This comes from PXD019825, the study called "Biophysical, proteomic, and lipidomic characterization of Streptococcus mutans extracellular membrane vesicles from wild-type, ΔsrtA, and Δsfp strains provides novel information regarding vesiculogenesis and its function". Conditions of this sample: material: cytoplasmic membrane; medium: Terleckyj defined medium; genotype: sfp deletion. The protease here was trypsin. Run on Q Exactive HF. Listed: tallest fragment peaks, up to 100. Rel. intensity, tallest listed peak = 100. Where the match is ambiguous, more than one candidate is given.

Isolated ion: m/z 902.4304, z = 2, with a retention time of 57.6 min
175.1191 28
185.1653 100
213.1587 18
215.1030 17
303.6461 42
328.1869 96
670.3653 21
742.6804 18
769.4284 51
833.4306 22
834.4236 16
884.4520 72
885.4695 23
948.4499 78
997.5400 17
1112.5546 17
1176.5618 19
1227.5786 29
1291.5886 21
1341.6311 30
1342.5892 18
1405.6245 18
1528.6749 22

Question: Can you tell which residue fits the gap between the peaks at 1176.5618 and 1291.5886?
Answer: A difference of 115.0268 is observed; it matches aspartate (D), residue mass 115.0269.

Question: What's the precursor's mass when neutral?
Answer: 1802.846 Da = 2 × (m/z − 1.00728).

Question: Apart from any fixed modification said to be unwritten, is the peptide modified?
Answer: Yes, it is modified: oxidation on M13.

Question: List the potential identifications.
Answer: LVDANDDIDVNNM[+15.9949]ALR, 99%

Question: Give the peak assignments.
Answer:
175.1191: y1
185.1653: a2
213.1587: b2
215.1030: internal VD
328.1869: b3
769.4284: y7-64
833.4306: y7
884.4520: y8-64
948.4499: y8
997.5400: y9-64
1176.5618: y10
1291.5886: y11
1341.6311: y12-64
1405.6245: y12

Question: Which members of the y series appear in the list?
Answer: y1, y7, y8, y10, y11 and y12.